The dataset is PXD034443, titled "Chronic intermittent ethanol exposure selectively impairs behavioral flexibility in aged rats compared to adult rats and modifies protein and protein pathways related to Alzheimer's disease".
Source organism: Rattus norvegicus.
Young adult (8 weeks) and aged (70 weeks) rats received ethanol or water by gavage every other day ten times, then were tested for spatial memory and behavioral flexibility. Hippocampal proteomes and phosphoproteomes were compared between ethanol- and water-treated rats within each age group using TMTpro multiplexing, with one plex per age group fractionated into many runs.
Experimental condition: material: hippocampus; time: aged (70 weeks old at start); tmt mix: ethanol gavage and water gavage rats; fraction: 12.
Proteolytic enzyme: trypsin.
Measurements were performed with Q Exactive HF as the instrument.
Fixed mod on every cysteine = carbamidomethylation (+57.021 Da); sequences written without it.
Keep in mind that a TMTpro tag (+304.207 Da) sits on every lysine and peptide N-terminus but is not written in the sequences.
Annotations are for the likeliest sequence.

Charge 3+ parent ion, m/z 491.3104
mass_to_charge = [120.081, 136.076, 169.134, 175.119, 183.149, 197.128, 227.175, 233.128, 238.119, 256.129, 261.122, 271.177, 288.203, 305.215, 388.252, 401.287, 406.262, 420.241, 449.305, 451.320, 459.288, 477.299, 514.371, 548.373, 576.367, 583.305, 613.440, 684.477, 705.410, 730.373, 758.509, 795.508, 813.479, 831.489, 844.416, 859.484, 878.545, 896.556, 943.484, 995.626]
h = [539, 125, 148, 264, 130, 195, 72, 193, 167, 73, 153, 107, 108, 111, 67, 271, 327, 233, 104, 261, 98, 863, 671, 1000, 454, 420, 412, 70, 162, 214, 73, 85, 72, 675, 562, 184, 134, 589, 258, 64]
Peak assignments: 175.119 = y1; 288.203 = y2; 401.287 = y3; 514.371 = y4; 613.440 = y5; 684.477 = y6; 896.556 = y8; 995.626 = y9; 406.262 = b1; 477.299 = b2; 576.367 = b3; 705.410 = b4; 859.484 = b6; 271.177 = y2-NH3; 878.545 = y8-H2O; 459.288 = b2-H2O; 449.305 = a2; 548.373 = a3; 831.489 = a6; 227.175 = int(LL); 305.215 = whole tag
Plausible peptides:
* TAVET[-18.0106]AVLLLR: 90%
Elemental formula: C61[13C]7H119N15[15N]2O18
Share of listed intensity explained: 63%
Cleavages seen: 10 of 10
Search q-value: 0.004
Source protein: T-complex protein 1 subunit gamma (Cct3, Q6P502)
Protein positions: 508-518
Protein's organism: Rattus norvegicus
Observed mass: 1470.909 Da
Residues the ladder does not order: none